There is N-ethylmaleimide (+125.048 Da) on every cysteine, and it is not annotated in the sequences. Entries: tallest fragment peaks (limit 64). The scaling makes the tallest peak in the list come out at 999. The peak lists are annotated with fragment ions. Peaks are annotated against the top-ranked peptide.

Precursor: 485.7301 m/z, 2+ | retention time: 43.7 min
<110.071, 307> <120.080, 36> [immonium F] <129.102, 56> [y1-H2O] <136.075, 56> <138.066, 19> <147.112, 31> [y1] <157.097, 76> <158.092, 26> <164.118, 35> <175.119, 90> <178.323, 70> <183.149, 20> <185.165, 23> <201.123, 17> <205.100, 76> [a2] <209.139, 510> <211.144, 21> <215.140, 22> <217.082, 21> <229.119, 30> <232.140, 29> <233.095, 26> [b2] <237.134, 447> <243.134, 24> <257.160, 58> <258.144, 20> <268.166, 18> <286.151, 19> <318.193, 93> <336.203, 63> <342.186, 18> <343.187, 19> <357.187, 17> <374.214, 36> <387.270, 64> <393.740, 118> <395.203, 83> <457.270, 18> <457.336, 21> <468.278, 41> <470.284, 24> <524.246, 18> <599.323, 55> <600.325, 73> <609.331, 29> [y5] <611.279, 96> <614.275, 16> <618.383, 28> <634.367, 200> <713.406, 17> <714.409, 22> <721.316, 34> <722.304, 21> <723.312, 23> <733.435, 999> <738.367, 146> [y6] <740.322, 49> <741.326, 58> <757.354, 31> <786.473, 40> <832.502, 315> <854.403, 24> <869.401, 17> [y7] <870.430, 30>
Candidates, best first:
#1 TMESFIDK - 50%

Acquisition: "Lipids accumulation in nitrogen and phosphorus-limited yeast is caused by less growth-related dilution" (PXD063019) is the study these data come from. Organisms in this study: Yarrowia lipolytica and Rhodotorula toruloides. Experimental condition: strain: IFO0880; material: cells; method: label-free data-dependent acquisition, Orbitrap Fusion Lumos. Protease: trypsin. Fragmentation type: HCD.